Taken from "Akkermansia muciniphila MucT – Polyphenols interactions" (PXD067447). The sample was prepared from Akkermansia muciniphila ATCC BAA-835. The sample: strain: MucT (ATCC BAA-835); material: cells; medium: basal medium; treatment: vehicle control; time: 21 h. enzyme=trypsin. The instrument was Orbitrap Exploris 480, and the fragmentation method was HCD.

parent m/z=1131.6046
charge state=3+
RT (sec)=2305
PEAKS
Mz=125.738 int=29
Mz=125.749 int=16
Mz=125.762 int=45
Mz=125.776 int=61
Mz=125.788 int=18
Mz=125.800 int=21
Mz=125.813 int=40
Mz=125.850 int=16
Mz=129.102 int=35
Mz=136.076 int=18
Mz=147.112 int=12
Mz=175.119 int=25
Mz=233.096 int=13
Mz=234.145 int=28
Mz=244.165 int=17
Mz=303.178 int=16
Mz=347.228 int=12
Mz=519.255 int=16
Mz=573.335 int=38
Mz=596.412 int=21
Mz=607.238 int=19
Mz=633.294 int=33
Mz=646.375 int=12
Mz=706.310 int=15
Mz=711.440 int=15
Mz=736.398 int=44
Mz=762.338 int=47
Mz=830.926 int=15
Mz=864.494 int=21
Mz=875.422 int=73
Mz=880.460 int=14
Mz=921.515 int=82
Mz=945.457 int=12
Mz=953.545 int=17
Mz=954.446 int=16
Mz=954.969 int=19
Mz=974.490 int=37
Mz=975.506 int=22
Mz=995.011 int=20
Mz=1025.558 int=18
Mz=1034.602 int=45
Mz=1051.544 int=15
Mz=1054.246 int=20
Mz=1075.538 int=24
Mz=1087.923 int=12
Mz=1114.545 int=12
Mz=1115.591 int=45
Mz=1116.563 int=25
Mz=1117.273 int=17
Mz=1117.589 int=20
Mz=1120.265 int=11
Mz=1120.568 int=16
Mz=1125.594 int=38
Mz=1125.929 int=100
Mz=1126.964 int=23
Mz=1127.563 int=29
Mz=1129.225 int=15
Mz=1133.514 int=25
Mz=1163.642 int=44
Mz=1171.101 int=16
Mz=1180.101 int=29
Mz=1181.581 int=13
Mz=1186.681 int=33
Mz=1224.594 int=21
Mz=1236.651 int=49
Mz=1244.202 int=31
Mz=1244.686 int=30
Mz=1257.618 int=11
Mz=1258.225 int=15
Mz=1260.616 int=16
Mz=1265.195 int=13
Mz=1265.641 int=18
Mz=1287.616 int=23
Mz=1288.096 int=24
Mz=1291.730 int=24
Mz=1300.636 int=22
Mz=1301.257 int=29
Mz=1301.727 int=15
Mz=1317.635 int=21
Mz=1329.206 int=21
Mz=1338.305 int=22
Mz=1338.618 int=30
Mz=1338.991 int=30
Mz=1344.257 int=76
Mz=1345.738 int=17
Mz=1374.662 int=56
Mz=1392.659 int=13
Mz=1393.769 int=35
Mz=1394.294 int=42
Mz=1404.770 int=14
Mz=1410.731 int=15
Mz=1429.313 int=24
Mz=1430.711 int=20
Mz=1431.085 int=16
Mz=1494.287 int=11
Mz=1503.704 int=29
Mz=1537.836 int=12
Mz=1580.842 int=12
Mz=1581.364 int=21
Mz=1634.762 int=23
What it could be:
  MTSSEAVSIDLNRPMKEVLKELGKYPVTTR	confident
PTMs: none
Theoretical neutral mass: 3391.7843 Da
Error: +2.2 ppm
Bonds covered: 16 of 29
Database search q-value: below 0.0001
From protein: Fumarate hydratase class I (Amuc_2144, B2UPS4)
Observed mass: 3391.792 Da
Stretches of unproven order: S3-E5, S8-I9, L11-E17, V18-L19, P26-T29
Identified fragments:
136.076  imm(Y)
175.119  y1
233.096  b2
573.335  y5
607.238  b6
646.375  y11++
706.310  b7
736.398  y6
864.494  y7
921.515  y8
945.457  b17++
1034.602  y9
1051.544  b19++
1054.246  y28+++
1087.923  y29+++
1115.591  b20++
1125.594  prec-H2O+++
1125.929  prec-NH3+++
1163.642  y10
1171.101  b21-H2O++
1180.101  b21++
1186.681  y20++
1236.651  b22++
1244.202  y21++
1291.730  y11
1329.206  b24++
1344.257  y23++
1393.769  y24++
1410.731  b25++
1429.313  y25++
1580.842  y28++